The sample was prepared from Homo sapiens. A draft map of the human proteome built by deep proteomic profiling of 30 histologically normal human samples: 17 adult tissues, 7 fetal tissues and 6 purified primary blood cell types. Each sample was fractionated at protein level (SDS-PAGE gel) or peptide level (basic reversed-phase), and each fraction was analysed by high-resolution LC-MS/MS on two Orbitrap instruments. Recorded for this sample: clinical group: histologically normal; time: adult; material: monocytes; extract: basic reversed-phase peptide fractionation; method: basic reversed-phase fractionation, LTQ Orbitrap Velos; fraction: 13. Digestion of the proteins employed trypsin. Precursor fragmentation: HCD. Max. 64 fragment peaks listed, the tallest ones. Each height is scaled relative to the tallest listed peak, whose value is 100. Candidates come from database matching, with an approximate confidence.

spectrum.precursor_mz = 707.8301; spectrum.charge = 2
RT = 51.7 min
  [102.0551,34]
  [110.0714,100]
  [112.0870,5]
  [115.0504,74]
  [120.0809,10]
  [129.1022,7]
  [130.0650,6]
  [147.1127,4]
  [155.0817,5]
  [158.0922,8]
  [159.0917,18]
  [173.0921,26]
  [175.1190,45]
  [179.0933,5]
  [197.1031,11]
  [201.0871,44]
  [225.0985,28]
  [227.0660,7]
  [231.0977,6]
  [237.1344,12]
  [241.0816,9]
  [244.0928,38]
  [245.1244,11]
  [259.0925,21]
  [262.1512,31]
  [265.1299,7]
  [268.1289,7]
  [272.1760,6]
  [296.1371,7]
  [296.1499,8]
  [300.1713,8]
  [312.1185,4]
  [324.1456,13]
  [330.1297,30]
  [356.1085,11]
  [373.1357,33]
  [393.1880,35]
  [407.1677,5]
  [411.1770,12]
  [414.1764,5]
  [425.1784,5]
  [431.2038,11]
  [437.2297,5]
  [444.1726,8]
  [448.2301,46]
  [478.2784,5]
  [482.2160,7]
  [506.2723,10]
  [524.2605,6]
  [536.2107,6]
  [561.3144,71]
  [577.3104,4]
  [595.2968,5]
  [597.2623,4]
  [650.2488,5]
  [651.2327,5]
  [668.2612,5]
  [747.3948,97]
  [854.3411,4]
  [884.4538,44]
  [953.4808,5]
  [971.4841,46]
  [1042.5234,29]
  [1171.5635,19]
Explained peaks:
mz,ion
175.1190,y1 +R
262.1512,y2 +S
448.2301,y3 +W
561.3144,y4 +L
747.3948,y5 +W
884.4538,y6 +H
971.4841,y7 +S
1042.5234,y8 +A
1171.5635,y9 +E
115.0504,b1 +[Carbamyl]-A
244.0928,b2 +E
373.1357,b3 +E
444.1726,b4 +A
668.2612,b6 +SH
854.3411,b7 +W
158.0922,y1-17
245.1244,y2-17
431.2038,y3-17
953.4808,y7-18
650.2488,b6-18
173.0921,int. EA-28
197.1031,int. SH-28
201.0871,int. EA
225.0985,int. SH
231.0977,int. EE-28
241.0816,int. EE-18
259.0925,int. EE
272.1760,int. WL-28
296.1371,int. ASH
296.1499,int. HW-28
300.1713,int. WL
312.1185,int. EEA-18
324.1456,int. HW
330.1297,int. EEA
411.1770,int. SHW
425.1784,int. EASH
437.2297,int. HWL
482.2160,int. ASHW
524.2605,int. SHWL
102.0551,E immonium
110.0714,H immonium
112.0870,R-17 immonium
159.0917,W immonium
Peptide candidates: {"[Carbamyl]-AEEASHWLWSR": 0.99}
Modified residues: carbamylation on the N-terminus
Molecular formula: C63H87N19O19
Calculated mass: 1413.6426 Da
Error: +2.2 ppm
Share of listed intensity explained: 86%
Bonds covered: 10 of 10
From protein: Plexin-B2 (PLXNB2, O15031)
Observed mass: 1413.646 Da
Stretches of unproven order: none